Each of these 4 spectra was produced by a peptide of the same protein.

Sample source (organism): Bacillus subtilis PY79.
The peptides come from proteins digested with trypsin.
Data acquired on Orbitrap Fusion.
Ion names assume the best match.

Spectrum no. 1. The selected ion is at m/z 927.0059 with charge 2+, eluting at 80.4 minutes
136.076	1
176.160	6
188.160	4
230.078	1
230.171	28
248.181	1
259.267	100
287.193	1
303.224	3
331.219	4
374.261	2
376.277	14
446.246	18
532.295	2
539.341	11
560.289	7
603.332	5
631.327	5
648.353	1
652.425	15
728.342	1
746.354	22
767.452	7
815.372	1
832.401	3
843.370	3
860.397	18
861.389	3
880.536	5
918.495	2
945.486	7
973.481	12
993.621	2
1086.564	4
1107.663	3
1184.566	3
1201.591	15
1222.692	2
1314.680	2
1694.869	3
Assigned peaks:
* 376.277 = y(1) +K[+229.1629]
* 539.341 = y(2) +Y
* 652.425 = y(3) +L
* 767.452 = y(4) +D
* 880.536 = y(5) +I
* 993.621 = y(6) +L
* 1107.663 = y(7) +N
* 1222.692 = y(8) +D
* 331.219 = b(1) +[+229.1629]-T
* 446.246 = b(2) +D
* 560.289 = b(3) +N
* 631.327 = b(4) +A
* 746.354 = b(5) +D
* 860.397 = b(6) +N
* 973.481 = b(7) +L
* 1086.564 = b(8) +I
* 1201.591 = b(9) +D
* 1314.680 = b(10) +L
* 603.332 = y(8)-17^2+
* 728.342 = b(5)-18
* 843.370 = b(6)-17
* 1184.566 = b(9)-17
* 303.224 = a(1)
* 532.295 = a(3)
* 832.401 = a(6)
* 945.486 = a(7)
* 918.495 = precursor-17^2+
* 230.078 = int DN
* 136.076 = imm Y
* 230.171 = cleaved tag
Best match: [+229.1629]-TDNADNLIDLYK[+229.1629], probability 99%

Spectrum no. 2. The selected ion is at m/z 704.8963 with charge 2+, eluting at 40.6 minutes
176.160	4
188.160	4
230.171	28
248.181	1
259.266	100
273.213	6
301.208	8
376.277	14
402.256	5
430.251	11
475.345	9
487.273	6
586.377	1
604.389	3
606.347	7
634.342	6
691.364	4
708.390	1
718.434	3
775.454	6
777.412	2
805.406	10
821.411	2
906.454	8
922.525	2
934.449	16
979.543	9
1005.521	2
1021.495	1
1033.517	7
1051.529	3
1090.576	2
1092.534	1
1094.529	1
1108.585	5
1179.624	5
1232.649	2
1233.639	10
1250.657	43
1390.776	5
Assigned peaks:
* 376.277 = y(1) +K[+229.1629]
* 475.345 = y(2) +V
* 604.389 = y(3) +E
* 718.434 = y(4) +N
* 775.454 = y(5) +G
* 922.525 = y(6) +F
* 979.543 = y(7) +G
* 1108.585 = y(8) +E
* 301.208 = b(1) +[+229.1629]-A
* 430.251 = b(2) +E
* 487.273 = b(3) +G
* 634.342 = b(4) +F
* 691.364 = b(5) +G
* 805.406 = b(6) +N
* 934.449 = b(7) +E
* 1033.517 = b(8) +V
* 586.377 = y(3)-18
* 1090.576 = y(8)-18
* 273.213 = a(1)
* 402.256 = a(2)
* 606.347 = a(4)
* 777.412 = a(6)
* 906.454 = a(7)
* 1005.521 = a(8)
* 230.171 = cleaved tag
Best match: [+229.1629]-AEGFGNEVK[+229.1629], probability 99%

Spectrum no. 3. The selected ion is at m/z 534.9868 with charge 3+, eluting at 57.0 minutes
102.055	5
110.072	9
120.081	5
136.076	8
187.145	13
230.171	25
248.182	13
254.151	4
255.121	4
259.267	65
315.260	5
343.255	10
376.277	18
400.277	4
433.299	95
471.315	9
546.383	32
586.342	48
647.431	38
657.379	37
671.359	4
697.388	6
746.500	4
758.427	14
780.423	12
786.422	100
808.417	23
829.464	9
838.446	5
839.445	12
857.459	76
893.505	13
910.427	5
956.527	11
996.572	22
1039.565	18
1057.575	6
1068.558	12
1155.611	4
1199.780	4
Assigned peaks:
* 376.277 = y(1) +K[+229.1629]
* 433.299 = y(2) +G
* 546.383 = y(3) +I
* 647.431 = y(4) +T
* 746.500 = y(5) +V
* 343.255 = b(1) +[+229.1629]-L
* 471.315 = b(2) +Q
* 586.342 = b(3) +D
* 657.379 = b(4) +A
* 786.422 = b(5) +E
* 857.459 = b(6) +A
* 956.527 = b(7) +V
* 1057.575 = b(8) +T
* 839.445 = b(6)-18
* 1039.565 = b(8)-18
* 315.260 = a(1)
* 758.427 = a(5)
* 829.464 = a(6)
* 102.055 = imm E
* 230.171 = cleaved tag
Best match: [+229.1629]-LQDAEAVTIGK[+229.1629], probability 99%

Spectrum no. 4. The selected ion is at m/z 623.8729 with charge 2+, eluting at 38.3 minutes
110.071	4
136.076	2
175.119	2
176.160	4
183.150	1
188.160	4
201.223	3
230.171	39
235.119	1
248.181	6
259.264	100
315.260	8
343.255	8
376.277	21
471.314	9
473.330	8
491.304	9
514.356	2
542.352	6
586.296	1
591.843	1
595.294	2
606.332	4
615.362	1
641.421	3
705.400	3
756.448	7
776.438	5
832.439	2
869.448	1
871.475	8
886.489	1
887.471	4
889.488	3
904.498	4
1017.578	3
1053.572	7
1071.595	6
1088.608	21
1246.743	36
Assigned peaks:
* 376.277 = y(1) +K[+229.1629]
* 491.304 = y(2) +D
* 606.332 = y(3) +D
* 705.400 = y(4) +V
* 776.438 = y(5) +A
* 904.498 = y(6) +Q
* 343.255 = b(1) +[+229.1629]-I
* 471.314 = b(2) +Q
* 542.352 = b(3) +A
* 641.421 = b(4) +V
* 756.448 = b(5) +D
* 871.475 = b(6) +D
* 886.489 = y(6)-18
* 887.471 = y(6)-17
* 315.260 = a(1)
* 514.356 = a(3)
* 615.362 = precursor-17^2+
* 1246.743 = precursor
* 230.171 = cleaved tag
Best match: [+229.1629]-IQAVDDK[+229.1629], probability 99%

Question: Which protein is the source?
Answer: Glutamyl-tRNA(Gln) amidotransferase subunit A (gatA, O06491).

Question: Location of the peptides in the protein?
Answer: IQAVDDK (33-39), LQDAEAVTIGK (111-121), TDNADNLIDLYK (333-344), AEGFGNEVK (348-356).

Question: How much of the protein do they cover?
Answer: Sequence coverage is 8% (39 of 485 residues).